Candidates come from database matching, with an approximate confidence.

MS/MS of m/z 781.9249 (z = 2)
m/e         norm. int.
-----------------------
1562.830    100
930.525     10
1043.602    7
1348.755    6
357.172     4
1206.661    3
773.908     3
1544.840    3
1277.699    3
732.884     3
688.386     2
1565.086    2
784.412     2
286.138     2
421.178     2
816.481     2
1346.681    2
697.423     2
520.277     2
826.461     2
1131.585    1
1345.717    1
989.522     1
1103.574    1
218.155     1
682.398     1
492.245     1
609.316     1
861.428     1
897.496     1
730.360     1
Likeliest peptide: VDAAYLNKVELEAK
Estimated probability: 99%
Other contenders: none
Modified residues: none; Elemental formula: C70H115N17O23; Monoisotopic mass: 1561.8352 Da; Peptide ends: one end was not made by the enzyme
Explained peaks: 688.386: y6+; 816.481: y7+; 930.525: y8+; 1043.602: y9+; 1206.661: y10+; 1277.699: y11+; 1348.755: y12+; 286.138: b3+; 357.172: b4+; 1103.574: b10+; 1345.717: b12+; 1562.830: precursor+

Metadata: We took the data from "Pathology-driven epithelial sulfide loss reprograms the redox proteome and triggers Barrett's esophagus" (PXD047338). The sample analysed here came from Homo sapiens. Recorded for this sample: material: esophageal biopsy. Digest: trypsin. Instrument = timsTOF Pro 2.